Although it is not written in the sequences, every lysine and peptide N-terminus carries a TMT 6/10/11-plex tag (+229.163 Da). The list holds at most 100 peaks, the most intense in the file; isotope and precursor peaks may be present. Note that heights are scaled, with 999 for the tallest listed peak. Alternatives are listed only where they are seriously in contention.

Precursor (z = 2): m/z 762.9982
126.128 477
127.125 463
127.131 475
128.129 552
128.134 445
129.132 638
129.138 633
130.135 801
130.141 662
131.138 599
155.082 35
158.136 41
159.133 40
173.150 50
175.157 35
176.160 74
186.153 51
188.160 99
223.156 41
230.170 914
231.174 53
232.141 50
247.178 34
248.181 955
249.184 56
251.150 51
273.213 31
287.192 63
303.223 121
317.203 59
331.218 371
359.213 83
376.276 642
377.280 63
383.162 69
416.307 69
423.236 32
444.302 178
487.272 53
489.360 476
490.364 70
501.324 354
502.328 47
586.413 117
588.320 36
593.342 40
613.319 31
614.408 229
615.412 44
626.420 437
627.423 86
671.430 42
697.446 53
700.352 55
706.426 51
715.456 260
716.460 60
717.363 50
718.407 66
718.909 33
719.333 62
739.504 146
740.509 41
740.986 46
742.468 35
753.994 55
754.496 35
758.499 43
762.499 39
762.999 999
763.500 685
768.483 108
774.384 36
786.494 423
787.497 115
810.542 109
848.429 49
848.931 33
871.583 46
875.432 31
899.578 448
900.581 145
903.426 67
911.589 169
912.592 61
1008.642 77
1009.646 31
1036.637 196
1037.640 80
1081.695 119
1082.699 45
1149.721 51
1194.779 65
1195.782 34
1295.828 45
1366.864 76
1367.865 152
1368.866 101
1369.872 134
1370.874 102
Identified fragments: 376.276 (y1 +K); 489.360 (y2 +I); 626.420 (y3 +H); 739.504 (y4 +L); 810.542 (y5 +A); 911.589 (y6 +T); 1081.695 (y8 +GI); 1194.779 (y9 +L); 331.218 (b1 +T); 444.302 (b2 +L); 501.324 (b3 +G); 614.408 (b4 +I); 715.456 (b5 +T); 786.494 (b6 +A); 899.578 (b7 +L); 1036.637 (b8 +H); 1149.721 (b9 +I); 697.446 (b5-H2O); 768.483 (b6-H2O); 303.223 (a1); 416.307 (a2); 586.413 (a4); 758.499 (a6); 871.583 (a7); 1008.642 (a8); 753.994 (prec-H2O(2+)); 762.999 (prec(2+)); 223.156 (LH-CO internal); 251.150 (LH internal); 423.236 (TALH internal); 230.170 (whole tag); 126.128 (reporter ion); 127.125 (reporter ion); 127.131 (reporter ion); 128.129 (reporter ion); 128.134 (reporter ion); 129.132 (reporter ion); 129.138 (reporter ion); 130.135 (reporter ion); 130.141 (reporter ion); 131.138 (reporter ion); 231.174 (whole tag 13C); 377.280 (y1 13C); 490.364 (y2 13C); 502.328 (b3 13C); 615.412 (b4 13C); 627.423 (y3 13C); 716.460 (b5 13C); 740.509 (y4 13C); 754.496 (prec-H2O(2+) 13C); 763.500 (prec(2+) 13C); 787.497 (b6 13C); 900.581 (b7 13C); 912.592 (y6 13C); 1009.646 (a8 13C); 1037.640 (b8 13C); 1082.699 (y8 13C); 1195.782 (y9 13C)
Match: TLGITALHIK
ID confidence: 0.99
Modified residues: only the fixed ones; Calculated monoisotopic mass: 1523.9805 Da; Error: +0.9 ppm; Intensity explained: 82%; Cleavages seen: 9 of 9; Protein: Small ribosomal subunit protein uS11A (RpS14a, C0HKA0); Protein's organism: Drosophila melanogaster; Order not fixed by the main ion series: none

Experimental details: Sample species: Drosophila melanogaster. Sample conditions: run type: fraction series; strain: w1118; material: thorax (skeletal muscle), male; mixed conditions: age 1 week and 8 weeks; fraction: 15. Digest: trypsin. Spectra were recorded on Orbitrap Fusion using HCD fragmentation.